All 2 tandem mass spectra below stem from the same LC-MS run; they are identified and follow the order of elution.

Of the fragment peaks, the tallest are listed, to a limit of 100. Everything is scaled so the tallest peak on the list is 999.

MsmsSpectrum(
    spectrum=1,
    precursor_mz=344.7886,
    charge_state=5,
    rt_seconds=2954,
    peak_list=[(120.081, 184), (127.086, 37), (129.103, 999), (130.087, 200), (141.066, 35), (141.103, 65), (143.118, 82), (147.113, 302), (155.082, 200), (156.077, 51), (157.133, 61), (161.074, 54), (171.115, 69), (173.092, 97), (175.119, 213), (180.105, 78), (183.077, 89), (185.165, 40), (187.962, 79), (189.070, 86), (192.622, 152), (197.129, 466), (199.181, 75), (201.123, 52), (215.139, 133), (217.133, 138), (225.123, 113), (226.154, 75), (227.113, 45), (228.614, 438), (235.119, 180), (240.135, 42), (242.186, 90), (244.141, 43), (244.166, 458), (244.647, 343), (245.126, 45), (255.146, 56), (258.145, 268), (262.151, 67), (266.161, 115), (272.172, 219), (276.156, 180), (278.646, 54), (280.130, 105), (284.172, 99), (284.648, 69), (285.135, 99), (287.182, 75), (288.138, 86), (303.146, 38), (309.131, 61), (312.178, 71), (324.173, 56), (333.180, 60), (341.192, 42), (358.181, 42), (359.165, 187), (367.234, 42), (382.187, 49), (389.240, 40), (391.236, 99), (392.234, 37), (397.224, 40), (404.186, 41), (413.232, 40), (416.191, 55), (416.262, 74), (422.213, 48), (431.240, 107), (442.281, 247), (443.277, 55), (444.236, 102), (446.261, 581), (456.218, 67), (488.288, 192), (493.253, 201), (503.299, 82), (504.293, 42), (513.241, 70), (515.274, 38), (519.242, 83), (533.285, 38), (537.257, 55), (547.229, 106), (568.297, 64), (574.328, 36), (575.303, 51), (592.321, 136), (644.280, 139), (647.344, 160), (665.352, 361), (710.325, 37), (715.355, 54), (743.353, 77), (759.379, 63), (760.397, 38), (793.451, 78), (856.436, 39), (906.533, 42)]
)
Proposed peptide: APSRN[Deamidated]GMVLKPHFHK (probable, 90%)
Matched intensity: 25% | Protein match: Large ribosomal subunit protein eL13 (RPL13, P26373)
Peak labels:
- 120.08: F immonium
- 129.10: y1-H2O
- 130.09: y1-NH3
- 141.10: a2
- 147.11: y1
- 266.16: y2-H2O
- 284.17: y2
- 284.65: y4++
- 333.18: y5++
- 341.19: parent-H2O^5
- 397.22: y6++
- 413.23: y3-H2O
- 431.24: y3
- 503.30: y8++
- 568.30: y4
- 665.35: y5
- 793.45: y6
- 906.53: y7

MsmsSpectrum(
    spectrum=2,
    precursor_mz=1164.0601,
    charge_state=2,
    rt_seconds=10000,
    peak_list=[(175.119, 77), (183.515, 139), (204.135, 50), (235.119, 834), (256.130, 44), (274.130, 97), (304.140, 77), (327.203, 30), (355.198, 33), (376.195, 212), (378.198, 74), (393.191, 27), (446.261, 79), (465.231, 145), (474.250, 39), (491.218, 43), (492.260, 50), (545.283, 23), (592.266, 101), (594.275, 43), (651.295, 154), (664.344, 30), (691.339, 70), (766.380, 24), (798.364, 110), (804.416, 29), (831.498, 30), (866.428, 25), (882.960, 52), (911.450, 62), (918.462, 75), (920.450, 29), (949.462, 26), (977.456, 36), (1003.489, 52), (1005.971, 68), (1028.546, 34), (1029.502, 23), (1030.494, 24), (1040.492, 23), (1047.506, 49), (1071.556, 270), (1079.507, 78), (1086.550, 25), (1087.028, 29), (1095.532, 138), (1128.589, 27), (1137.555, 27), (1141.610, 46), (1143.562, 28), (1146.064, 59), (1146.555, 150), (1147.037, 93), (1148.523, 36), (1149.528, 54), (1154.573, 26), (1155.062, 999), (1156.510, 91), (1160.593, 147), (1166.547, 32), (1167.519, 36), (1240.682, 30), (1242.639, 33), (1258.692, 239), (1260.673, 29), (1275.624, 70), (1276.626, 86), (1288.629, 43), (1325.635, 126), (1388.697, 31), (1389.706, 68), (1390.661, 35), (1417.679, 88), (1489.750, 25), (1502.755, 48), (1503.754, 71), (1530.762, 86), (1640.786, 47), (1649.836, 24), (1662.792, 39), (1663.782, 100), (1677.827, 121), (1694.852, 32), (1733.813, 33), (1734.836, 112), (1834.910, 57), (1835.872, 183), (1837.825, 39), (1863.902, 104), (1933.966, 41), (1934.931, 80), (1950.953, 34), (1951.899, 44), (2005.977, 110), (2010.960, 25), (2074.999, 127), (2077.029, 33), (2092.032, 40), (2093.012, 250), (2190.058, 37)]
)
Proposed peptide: HPSAVTAC[Carbamidomethyl]NLDLENLVTDSNR picked at isotope +1 (probable, 90%)
Matched intensity: 51% | Protein match: Coatomer subunit gamma-1 (COPG1, Q9Y678)
Peak labels:
- 175.12: y1
- 235.12: b2
- 256.13: int. PSA
- 304.14: b3-H2O
- 327.20: int. NLV
- 355.20: int. PSAV
- 376.20: y3
- 393.19: b4
- 474.25: b5-H2O
- 491.22: y4
- 492.26: b5
- 592.27: y5
- 664.34: b7
- 691.34: y6
- 804.42: y7
- 918.46: y8
- 1029.50: y9-H2O
- 1030.49: y9-NH3
- 1047.51: y9
- 1143.56: y10-NH3
- 1148.52: b11-H2O
- 1149.53: b11-H2O isotope
- 1154.57: parent-H2O++
- 1155.06: parent-NH3++
- 1160.59: y10
- 1166.55: b11
- 1275.62: y11
- 1276.63: y11 isotope
- 1388.70: y12
- 1389.71: y12 isotope
- 1390.66: b13-H2O
- 1502.76: y13
- 1503.75: y13 isotope
- 1662.79: y14
- 1663.78: y14 isotope
- 1733.81: y15
- 1734.84: b16
- 1835.87: b17
- 1933.97: y17
- 1950.95: b18
- 2075.00: y19-NH3
- 2092.03: y19

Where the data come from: This one is from Homo sapiens. Conditions of this sample: material: high-grade serous ovarian tumour tissue; clinical group: high-grade serous ovarian cancer. Proteolysis: trypsin. For these spectra the fragmentation method was HCD.